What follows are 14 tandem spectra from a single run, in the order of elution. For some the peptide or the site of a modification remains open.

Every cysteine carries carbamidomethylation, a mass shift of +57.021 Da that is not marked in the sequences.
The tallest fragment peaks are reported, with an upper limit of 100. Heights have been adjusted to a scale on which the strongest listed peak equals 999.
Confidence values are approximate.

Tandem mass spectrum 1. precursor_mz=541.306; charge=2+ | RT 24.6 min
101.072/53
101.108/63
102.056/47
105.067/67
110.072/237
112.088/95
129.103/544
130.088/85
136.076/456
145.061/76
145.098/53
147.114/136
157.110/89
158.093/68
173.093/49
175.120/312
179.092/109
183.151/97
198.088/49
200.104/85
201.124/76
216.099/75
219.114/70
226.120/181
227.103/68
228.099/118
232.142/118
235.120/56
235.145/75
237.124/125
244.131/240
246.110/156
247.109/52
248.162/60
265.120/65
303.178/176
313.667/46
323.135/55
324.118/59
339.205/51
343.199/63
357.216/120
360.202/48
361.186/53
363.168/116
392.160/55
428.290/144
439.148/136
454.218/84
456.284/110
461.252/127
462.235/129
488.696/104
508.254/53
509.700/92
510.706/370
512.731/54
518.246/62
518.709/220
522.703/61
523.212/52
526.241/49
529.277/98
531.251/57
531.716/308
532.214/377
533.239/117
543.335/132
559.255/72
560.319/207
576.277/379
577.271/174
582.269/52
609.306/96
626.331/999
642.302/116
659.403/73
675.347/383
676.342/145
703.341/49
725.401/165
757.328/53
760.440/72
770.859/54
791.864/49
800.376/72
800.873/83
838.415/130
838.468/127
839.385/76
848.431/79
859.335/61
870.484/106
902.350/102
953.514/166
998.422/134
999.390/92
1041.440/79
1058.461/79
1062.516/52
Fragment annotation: 626.331 = y5; 175.120 = y1; 244.131 = b2; 226.120 = b2-H2O; 303.178 = y2; 953.514 = y8; 725.401 = y6; 428.290 = a4; 357.216 = b3; 456.284 = b4; 529.277 = y4; 609.306 = y5-NH3; 112.088 = imm R-NH3; 157.110 = y1-H2O; 158.093 = y1-NH3; 227.103 = b2-NH3; 101.108 = a1; 101.072 = imm Q; 339.205 = b3-H2O; 102.056 = imm E; 313.667 = y5^2+
Proposed peptide: KDIVPPEQR (confident)
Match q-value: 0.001

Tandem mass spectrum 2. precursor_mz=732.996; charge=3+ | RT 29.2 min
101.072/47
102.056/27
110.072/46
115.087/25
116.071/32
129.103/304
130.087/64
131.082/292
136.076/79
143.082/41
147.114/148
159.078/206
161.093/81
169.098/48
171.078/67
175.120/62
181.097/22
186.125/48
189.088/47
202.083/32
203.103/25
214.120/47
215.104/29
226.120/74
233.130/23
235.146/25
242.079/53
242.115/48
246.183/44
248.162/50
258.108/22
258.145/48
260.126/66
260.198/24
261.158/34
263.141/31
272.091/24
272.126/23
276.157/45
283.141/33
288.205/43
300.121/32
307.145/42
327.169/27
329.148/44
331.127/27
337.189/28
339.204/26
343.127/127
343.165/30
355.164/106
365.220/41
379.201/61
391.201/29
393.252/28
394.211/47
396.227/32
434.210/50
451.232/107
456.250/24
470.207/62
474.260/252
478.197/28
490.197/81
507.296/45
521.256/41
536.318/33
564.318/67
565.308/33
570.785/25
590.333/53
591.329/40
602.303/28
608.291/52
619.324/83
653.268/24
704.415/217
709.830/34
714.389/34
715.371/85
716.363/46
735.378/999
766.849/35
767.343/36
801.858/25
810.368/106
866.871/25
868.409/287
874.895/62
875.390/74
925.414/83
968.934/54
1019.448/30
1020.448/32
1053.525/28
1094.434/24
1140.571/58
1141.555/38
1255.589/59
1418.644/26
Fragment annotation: 129.103 = y1-H2O; 131.082 = a2; 868.409 = y8; 159.078 = b2; 147.114 = y1; 810.368 = y15^2+; 925.414 = y17^2+; 136.076 = imm Y; 875.390 = y16^2+ isotope; 260.126 = b3; 130.087 = y1-NH3; 874.895 = y16^2+; 1255.589 = y12; 1140.571 = y11; 968.934 = y18^2+; 608.291 = y6; 258.145 = y2-H2O; 242.115 = b3-H2O; 276.157 = y2; 329.148 = b4-H2O; 521.256 = y5; 766.849 = y14^2+; 709.830 = y13^2+; 1019.448 = y19^2+; 1053.525 = y10; 102.056 = imm E; 331.127 = int ESN; 1418.644 = y13; 570.785 = y11^2+; 801.858 = y15-NH3^2+
Proposed peptide: SATSTESNYDSGKPYSSSAEK via the M+1 peak (confident)
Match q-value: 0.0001

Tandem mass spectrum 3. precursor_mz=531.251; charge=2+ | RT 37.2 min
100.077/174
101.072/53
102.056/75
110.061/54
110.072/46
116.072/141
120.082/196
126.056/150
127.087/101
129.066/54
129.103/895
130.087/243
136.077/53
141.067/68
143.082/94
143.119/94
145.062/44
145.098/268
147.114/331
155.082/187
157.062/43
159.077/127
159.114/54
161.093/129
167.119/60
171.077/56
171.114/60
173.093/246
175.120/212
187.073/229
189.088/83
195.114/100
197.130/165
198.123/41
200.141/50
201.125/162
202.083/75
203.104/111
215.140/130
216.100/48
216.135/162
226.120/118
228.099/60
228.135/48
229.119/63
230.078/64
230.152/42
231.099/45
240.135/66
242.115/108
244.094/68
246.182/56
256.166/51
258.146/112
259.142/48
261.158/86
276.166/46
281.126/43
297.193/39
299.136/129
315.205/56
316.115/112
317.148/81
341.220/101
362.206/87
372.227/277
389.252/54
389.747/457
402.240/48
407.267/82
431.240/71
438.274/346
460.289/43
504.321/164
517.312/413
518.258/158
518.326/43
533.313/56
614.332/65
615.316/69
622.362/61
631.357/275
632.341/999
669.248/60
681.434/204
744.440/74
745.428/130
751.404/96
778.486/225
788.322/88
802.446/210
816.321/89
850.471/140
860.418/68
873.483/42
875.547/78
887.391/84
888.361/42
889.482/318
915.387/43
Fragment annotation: 129.103 = y1-H2O; 147.114 = y1; 130.087 = y1-NH3; 120.082 = imm F; 816.321 = b8; 788.322 = a8; 887.391 = a9; 202.083 = b2; 860.418 = y8; 622.362 = y6; 669.248 = b7; 533.313 = y5-H2O; 246.182 = y2; 276.166 = y5^2+; 915.387 = b9
Proposed peptide: SNTDASAFVK plus a sodium ion in place of a proton (+21.982 Da), site not determined (possible)

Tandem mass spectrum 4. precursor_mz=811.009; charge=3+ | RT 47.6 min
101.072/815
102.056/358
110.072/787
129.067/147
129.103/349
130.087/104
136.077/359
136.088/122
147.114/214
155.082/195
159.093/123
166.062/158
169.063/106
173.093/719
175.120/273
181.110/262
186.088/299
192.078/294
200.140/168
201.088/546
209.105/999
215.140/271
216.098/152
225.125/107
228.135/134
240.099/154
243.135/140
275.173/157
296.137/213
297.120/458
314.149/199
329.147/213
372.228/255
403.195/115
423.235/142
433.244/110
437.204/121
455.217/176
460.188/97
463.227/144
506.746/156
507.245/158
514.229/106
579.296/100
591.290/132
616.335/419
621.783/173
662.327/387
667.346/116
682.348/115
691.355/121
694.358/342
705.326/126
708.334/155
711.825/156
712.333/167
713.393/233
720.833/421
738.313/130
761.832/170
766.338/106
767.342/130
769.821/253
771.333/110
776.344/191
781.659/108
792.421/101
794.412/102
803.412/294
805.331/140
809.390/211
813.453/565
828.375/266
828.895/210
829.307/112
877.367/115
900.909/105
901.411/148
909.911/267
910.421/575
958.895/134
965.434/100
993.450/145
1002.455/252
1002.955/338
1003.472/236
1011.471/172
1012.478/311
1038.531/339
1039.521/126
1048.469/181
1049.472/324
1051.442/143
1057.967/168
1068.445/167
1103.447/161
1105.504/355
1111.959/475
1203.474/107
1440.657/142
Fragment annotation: 209.105 = b2; 101.072 = imm Q; 110.072 = imm H; 1111.959 = y20^2+; 662.327 = y7; 136.077 = imm Y; 175.120 = y1; 181.110 = a2; 296.137 = b3; 1068.445 = y19^2+; 1103.447 = y20-NH3^2+; 463.227 = y5; 805.331 = precursor-NH3^3+; 591.290 = y6; 766.338 = y14^2+
Proposed peptide: AHSCSNQDYLDDNNIAQGSSGR with a sodium ion in place of a proton (+21.982 Da); the site is not settled (possible)

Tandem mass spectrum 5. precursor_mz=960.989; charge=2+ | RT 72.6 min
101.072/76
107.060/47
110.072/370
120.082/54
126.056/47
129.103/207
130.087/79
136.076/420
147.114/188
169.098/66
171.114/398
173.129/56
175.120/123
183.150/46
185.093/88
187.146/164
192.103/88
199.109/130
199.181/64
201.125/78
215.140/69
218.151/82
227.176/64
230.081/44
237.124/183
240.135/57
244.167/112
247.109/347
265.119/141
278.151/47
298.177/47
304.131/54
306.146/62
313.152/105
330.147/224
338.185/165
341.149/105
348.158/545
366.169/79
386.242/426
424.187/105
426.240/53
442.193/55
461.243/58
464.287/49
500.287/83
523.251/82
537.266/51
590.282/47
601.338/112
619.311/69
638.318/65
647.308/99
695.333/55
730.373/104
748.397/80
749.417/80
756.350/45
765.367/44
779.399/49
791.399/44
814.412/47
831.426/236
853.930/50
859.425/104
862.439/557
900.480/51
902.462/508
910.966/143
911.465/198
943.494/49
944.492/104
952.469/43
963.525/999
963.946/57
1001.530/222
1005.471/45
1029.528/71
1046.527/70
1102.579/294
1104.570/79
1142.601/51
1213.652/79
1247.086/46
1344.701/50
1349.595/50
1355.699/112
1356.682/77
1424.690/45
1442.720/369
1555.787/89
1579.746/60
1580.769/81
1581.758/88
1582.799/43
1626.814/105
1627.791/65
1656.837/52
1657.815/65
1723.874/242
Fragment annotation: 348.158 = b3-H2O; 902.462 = y9; 386.242 = y4; 136.076 = imm Y; 1442.720 = y15; 247.109 = b2-H2O; 1102.579 = y11; 831.426 = y8; 1001.530 = y10; 129.103 = y1-H2O; 147.114 = y1; 237.124 = a2; 265.119 = b2; 1355.699 = y14; 601.338 = y6; 341.149 = int SN[Ammonia-loss]GV; 313.152 = int TNP; 730.373 = y7; 1555.787 = y16; 500.287 = y5; 218.151 = y2; 130.087 = y1-NH3; 366.169 = b3; 201.125 = y2-NH3; 461.243 = b4-H2O; 240.135 = int PAA; 442.193 = int ETNP; 1656.837 = y17; 1424.690 = y15-H2O; 952.469 = precursor-NH3^2+
Proposed peptide: YTTLSN[Ammonia-loss]GVTVATETNPAAK (likely)

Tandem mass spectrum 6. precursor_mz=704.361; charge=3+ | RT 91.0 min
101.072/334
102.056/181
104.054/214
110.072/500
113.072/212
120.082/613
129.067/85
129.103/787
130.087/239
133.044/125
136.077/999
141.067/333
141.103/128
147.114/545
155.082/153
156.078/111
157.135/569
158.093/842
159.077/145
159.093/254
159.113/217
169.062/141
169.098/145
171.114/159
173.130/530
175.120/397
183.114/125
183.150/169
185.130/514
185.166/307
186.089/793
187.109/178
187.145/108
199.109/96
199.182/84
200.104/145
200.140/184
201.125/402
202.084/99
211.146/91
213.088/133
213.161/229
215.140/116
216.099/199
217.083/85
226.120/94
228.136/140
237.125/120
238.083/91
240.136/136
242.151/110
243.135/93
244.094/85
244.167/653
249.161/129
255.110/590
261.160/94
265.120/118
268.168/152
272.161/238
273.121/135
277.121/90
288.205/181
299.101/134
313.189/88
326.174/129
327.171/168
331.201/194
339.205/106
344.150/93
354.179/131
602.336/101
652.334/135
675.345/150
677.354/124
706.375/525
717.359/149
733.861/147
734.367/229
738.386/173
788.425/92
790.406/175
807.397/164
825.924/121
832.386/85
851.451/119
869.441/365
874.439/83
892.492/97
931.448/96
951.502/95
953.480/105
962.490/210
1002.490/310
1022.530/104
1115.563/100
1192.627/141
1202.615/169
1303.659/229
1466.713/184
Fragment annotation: 136.077 = imm Y; 158.093 = a2; 186.089 = b2; 129.103 = y1-H2O; 244.167 = y2; 255.110 = b3-H2O; 147.114 = y1; 869.441 = y16^2+; 1002.490 = y9; 130.087 = y1-NH3; 272.161 = int SAL; 1303.659 = y12; 734.367 = y13^2+ isotope; 962.490 = y18^2+; 331.201 = y3; 1466.713 = y13; 790.406 = y14^2+; 1202.615 = y11; 717.359 = y6; 733.861 = y13^2+; 169.062 = b2-NH3; 273.121 = b3; 652.334 = y12^2+; 354.179 = b4-H2O; 825.924 = y15^2+; 953.480 = y18-H2O^2+; 931.448 = y8; 313.189 = y3-H2O; 832.386 = y7
Proposed peptide: NASVSALYTSLAVDRDDSPK via the M+2 peak (confident)
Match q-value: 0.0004

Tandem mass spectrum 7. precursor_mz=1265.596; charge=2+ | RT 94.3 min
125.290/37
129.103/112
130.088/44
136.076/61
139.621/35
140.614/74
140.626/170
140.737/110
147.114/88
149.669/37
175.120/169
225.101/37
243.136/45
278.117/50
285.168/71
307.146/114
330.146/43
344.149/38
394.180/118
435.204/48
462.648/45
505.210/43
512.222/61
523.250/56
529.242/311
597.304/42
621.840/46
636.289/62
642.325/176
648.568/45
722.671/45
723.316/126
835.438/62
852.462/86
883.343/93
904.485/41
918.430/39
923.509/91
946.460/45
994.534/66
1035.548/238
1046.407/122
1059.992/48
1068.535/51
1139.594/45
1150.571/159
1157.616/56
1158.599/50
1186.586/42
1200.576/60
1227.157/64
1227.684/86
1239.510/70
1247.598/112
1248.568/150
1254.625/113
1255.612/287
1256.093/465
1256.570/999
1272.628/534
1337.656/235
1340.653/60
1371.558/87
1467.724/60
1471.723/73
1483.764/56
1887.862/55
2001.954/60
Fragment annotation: 1256.570 = y10; 1272.628 = b11; 1256.093 = precursor-NH3^2+; 529.242 = b4; 1255.612 = b11-NH3; 642.325 = b5; 723.316 = y6; 1046.407 = y8; 394.180 = y3; 307.146 = y2; 1254.625 = b11-H2O; 129.103 = y1-H2O; 883.343 = y7; 923.509 = b8; 147.114 = y1; 1371.558 = y11; 852.462 = b7; 285.168 = b2; 1239.510 = y10-NH3; 994.534 = b9; 636.289 = y5; 835.438 = b7-NH3; 136.076 = imm Y; 512.222 = b4-NH3; 1200.576 = y20^2+; 1157.616 = b10; 1139.594 = b10-H2O; 130.088 = y1-NH3; 330.146 = int SNQ; 505.210 = y4-NH3
Proposed peptide: QREDLPIAAYDPIYCSNQSCK via the M+2 peak (confident)
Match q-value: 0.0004

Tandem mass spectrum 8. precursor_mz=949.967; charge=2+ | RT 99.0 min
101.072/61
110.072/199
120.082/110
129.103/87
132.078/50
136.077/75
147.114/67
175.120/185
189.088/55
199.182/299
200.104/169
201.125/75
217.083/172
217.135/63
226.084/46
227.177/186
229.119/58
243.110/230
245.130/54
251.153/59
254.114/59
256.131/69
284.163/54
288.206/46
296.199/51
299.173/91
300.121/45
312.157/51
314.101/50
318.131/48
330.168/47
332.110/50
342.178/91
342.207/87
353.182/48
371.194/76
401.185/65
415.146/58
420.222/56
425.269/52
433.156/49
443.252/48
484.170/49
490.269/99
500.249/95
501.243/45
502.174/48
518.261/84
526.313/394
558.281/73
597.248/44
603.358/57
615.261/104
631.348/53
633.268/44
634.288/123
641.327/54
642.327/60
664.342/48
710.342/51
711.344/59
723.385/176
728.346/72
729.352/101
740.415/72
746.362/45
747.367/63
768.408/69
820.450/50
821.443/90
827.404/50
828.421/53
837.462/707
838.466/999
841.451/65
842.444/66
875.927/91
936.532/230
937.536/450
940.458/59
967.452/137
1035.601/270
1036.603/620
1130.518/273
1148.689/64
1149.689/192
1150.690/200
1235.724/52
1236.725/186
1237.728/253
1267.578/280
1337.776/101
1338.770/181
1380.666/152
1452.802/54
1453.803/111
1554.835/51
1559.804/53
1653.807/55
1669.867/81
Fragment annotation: 1267.578 = y11; 1130.518 = y10; 110.072 = imm H; 175.120 = y1; 723.385 = y7; 1380.666 = y12; 967.452 = y9; 634.288 = y11^2+; 120.082 = imm F; 490.269 = a5; 500.249 = b5-H2O; 875.927 = y16^2+; 518.261 = b5; 371.194 = int PSSV; 136.077 = imm Y; 740.415 = a7; 768.408 = b7; 401.185 = b4-H2O; 217.135 = a2; 940.458 = precursor-H2O^2+; 603.358 = a6; 420.222 = y4; 1653.807 = y15; 245.130 = b2; 631.348 = b6; 827.404 = y15^2+
Proposed peptide: FPSSVLHYEDFGVSTGR via the M+1 peak (confident)
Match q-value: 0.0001

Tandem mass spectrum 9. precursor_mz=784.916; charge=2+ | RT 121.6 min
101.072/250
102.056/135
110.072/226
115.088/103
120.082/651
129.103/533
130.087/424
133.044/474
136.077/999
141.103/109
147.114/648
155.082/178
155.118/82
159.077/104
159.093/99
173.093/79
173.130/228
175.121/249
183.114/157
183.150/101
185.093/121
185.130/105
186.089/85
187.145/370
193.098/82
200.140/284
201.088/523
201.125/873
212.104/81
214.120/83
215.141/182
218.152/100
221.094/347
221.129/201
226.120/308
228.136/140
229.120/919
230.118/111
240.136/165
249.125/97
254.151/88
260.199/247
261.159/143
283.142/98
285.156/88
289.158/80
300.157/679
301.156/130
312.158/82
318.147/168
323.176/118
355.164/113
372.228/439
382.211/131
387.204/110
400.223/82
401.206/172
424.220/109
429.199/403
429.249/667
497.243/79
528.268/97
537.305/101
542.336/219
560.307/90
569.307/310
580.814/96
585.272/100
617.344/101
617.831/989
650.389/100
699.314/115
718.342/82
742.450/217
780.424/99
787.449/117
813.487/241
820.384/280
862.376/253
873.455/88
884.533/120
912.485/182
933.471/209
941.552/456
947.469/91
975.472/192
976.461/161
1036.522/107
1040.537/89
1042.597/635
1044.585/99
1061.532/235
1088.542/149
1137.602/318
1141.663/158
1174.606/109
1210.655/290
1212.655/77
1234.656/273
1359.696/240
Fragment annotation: 136.077 = imm Y; 617.831 = y10^2+; 120.082 = imm F; 147.114 = y1; 129.103 = y1-H2O; 130.087 = y1-NH3; 221.094 = b2; 1137.602 = y9; 569.307 = y9^2+; 1234.656 = y10; 101.072 = imm Q; 260.199 = y2; 912.485 = y7; 323.176 = int PPQ; 699.314 = int PPQFDN; 585.272 = int PPQFD; 650.389 = y5; 193.098 = a2
Proposed peptide: YGLPPQFDNYLIK via the M+1 peak (confident)
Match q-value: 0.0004

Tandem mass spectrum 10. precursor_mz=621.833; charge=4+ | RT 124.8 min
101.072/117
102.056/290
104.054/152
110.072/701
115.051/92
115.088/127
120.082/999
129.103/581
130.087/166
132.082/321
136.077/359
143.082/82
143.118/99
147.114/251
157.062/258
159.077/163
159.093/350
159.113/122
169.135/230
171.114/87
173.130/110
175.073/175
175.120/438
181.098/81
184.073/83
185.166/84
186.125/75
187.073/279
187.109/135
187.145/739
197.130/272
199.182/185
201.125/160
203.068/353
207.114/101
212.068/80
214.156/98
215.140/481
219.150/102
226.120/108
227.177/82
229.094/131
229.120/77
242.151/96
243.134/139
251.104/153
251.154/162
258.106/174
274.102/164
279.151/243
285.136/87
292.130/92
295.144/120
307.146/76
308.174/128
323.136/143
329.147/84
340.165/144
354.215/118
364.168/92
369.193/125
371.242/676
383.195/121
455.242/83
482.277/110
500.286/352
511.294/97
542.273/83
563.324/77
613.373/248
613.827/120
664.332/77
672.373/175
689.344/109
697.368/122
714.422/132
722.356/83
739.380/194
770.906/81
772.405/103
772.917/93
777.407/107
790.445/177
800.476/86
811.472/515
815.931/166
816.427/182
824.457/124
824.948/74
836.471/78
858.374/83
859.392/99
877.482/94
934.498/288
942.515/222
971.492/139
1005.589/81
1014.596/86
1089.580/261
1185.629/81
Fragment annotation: 120.082 = imm F; 110.072 = imm H; 371.242 = y3; 811.472 = y7; 175.120 = y1; 500.286 = y4; 102.056 = imm E; 1089.580 = y9; 613.373 = y5; 942.515 = y8; 739.380 = b7; 816.427 = y14^2+ isotope; 815.931 = y14^2+; 104.054 = imm M; 340.165 = b3-NH3; 714.422 = y6; 229.094 = b2; 308.174 = int GLH; 697.368 = b13^2+; 383.195 = int PVGE; 613.827 = y10^2+; 354.215 = y3-NH3; 482.277 = y4-H2O; 772.405 = y13^2+; 292.130 = int SFG; 722.356 = b7-NH3; 455.242 = int FGLH; 770.906 = b14^2+; 212.068 = b2-NH3; 186.125 = y3^2+
Proposed peptide: NNKPVGELSFGLHFMPTIEPVR via the M+2 peak (confident)
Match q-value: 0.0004

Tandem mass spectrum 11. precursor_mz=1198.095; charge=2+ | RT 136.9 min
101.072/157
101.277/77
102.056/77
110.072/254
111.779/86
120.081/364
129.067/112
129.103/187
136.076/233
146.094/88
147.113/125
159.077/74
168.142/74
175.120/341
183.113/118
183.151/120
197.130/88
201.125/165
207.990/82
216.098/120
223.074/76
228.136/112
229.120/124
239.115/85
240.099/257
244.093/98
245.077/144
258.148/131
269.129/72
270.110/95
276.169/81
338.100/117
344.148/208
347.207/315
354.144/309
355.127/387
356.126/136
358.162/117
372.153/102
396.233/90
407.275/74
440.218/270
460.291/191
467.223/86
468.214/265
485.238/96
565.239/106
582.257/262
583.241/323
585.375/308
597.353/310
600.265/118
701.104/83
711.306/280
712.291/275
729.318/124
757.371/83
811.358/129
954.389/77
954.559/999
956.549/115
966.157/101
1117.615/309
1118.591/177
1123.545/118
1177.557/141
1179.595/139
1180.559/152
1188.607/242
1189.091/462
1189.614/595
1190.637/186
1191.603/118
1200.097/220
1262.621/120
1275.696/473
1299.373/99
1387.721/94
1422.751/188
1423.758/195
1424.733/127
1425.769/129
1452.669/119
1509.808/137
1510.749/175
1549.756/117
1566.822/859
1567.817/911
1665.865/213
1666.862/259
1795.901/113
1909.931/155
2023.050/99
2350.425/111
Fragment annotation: 954.559 = y8; 1567.817 = y14 isotope; 1566.822 = y14; 1275.696 = y11; 1189.091 = precursor-NH3^2+; 355.127 = b3-NH3; 120.081 = imm F; 175.120 = y1; 583.241 = b5-NH3; 347.207 = y3; 597.353 = y5; 354.144 = b3-H2O; 1117.615 = y9; 711.306 = b6-H2O; 712.291 = b6-NH3; 468.214 = b4-NH3; 582.257 = b5-H2O; 1666.862 = y15 isotope; 240.099 = b2-NH3; 110.072 = imm H; 1188.607 = precursor-H2O^2+; 136.076 = imm Y; 1665.865 = y15; 344.148 = int DLD; 1423.758 = y12 isotope; 460.291 = y4; 1422.751 = y12; 201.125 = int DL-CO; 101.072 = a1; 1909.931 = y17; 245.077 = int DE; 1509.808 = y13; 811.358 = b7-NH3; 229.120 = int DL; 729.318 = b6; 216.098 = int QD-CO; 600.265 = b5; 358.162 = int LDE; 372.153 = b3; 2023.050 = y18; 244.093 = int QD; 485.238 = b4; 467.223 = b4-H2O; 239.115 = b2-H2O; 276.169 = y2; 102.056 = imm E; 159.077 = int SA
Proposed peptide: QQDLDEVGSFSAYPFLHLATR via the M+1 peak (confident)
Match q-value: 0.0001

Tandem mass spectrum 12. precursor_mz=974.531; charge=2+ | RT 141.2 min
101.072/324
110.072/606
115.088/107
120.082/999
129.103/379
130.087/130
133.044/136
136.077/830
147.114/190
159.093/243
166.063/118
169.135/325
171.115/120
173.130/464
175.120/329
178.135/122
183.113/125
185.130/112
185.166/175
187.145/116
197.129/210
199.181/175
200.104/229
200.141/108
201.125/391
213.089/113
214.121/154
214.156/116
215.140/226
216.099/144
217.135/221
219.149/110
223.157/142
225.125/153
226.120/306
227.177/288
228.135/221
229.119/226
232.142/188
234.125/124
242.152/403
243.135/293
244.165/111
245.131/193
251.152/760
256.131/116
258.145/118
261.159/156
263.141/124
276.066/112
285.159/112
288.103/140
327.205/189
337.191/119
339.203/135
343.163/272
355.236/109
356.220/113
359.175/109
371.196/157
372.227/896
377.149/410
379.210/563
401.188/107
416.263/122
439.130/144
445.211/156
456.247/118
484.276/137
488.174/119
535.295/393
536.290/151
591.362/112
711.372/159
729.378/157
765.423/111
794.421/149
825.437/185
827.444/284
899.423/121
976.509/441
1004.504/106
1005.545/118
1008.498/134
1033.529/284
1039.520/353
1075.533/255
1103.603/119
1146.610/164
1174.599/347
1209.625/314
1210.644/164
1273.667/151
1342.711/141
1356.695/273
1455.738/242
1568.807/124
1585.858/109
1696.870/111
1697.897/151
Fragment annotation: 120.082 = imm F; 372.227 = y3-NH3; 136.077 = imm Y; 251.152 = b2; 110.072 = imm H; 379.210 = b3; 1039.520 = y9; 175.120 = y1; 101.072 = imm Q; 1209.625 = y11; 827.444 = y7; 1356.695 = y12; 223.157 = a2; 1103.603 = b10-NH3; 591.362 = b5
Proposed peptide: LHQLVFGLPDGAYFTLR via the M+1 peak (confident)
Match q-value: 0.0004

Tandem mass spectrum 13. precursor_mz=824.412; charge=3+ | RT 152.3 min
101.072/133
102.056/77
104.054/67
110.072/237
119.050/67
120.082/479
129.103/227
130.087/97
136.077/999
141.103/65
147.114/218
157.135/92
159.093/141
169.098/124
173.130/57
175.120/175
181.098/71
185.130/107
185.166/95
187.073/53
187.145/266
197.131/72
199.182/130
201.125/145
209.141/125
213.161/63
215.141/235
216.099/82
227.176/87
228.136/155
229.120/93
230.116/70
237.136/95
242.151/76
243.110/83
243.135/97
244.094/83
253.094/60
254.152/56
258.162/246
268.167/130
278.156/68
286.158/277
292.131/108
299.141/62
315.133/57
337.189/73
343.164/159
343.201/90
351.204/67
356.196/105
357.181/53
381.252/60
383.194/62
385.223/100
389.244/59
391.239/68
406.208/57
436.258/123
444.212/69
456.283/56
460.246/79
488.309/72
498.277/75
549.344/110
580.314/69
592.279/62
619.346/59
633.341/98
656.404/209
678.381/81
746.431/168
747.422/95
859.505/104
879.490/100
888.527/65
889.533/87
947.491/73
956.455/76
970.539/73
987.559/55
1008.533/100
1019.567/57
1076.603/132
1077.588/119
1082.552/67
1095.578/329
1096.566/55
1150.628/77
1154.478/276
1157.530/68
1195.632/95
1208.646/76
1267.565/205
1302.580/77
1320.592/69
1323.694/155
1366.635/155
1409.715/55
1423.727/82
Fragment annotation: 136.077 = imm Y; 120.082 = imm F; 187.145 = a2; 110.072 = imm H; 215.141 = b2; 129.103 = y1-H2O; 147.114 = y1; 746.431 = y6; 101.072 = imm Q; 356.196 = int INQ; 859.505 = y7; 633.341 = y5; 130.087 = y1-NH3; 1302.580 = b11-H2O; 1150.628 = y9; 956.455 = b8; 970.539 = y8-NH3; 197.131 = b2-H2O; 580.314 = b5; 1320.592 = b11; 278.156 = y2; 1157.530 = b10; 391.239 = y3; 104.054 = imm M
Proposed peptide: TIIDHDFNNSYYQIINQLMK via the M+1 peak (confident)
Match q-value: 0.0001

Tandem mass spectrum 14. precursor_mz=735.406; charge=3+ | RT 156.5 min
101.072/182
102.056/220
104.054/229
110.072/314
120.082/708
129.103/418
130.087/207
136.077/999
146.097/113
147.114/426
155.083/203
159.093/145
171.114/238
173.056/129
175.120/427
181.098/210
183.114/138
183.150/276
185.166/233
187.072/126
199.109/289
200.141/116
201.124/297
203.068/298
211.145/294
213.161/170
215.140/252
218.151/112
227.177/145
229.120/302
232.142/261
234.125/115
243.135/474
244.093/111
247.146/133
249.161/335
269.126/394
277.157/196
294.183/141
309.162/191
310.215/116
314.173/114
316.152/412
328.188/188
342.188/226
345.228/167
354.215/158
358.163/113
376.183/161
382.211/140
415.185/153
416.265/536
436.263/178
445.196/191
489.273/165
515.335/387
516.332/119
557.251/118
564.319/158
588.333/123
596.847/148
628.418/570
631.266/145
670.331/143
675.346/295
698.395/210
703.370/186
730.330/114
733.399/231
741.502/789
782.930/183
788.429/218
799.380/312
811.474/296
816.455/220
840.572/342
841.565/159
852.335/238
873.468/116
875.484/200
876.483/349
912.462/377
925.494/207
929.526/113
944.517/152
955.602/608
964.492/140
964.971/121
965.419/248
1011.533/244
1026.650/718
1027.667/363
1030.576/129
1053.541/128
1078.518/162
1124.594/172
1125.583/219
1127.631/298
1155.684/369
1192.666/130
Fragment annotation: 136.077 = imm Y; 120.082 = imm F; 147.114 = y1; 129.103 = y1-H2O; 269.126 = int PGN; 912.462 = b8; 110.072 = imm H; 799.380 = b7; 201.124 = y2-NH3; 811.474 = y7; 1011.533 = b9; 102.056 = imm E; 698.395 = y6; 130.087 = y1-NH3; 875.484 = b16-H2O^2+; 436.263 = y4; 596.847 = y11^2+; 670.331 = b6; 382.211 = int PGNI; 183.114 = y3^2+; 1192.666 = y11; 588.333 = y11-NH3^2+; 557.251 = b5; 200.141 = y2-H2O; 310.215 = int LVP; 218.151 = y2
Proposed peptide: ASFNHLELVPGNILYVAFAK via the M+1 peak (confident)
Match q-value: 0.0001

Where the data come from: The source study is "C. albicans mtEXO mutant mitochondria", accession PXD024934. This sample is of Candida albicans origin. Sample conditions: material: isolated mitochondria; extract: FASP trypsin digest. Digestion enzyme: trypsin. Spectra from LTQ Orbitrap Elite, fragmentation method HCD.